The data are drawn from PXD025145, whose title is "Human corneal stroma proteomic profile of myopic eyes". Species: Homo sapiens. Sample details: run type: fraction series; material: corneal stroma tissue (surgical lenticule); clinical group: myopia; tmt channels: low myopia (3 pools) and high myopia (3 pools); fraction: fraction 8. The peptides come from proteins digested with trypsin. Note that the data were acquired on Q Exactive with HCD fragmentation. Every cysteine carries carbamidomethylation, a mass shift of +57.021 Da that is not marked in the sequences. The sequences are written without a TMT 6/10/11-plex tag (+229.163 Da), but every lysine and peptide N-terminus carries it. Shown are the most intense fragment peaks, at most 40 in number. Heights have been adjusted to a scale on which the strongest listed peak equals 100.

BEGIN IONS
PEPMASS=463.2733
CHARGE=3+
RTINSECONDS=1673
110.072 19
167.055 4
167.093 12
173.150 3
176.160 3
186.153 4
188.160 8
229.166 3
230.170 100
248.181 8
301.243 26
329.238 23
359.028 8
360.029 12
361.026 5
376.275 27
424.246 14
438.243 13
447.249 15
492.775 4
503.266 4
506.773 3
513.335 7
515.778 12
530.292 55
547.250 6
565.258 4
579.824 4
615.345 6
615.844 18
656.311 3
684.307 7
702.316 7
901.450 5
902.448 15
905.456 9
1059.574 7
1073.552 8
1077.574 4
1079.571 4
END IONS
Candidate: not identified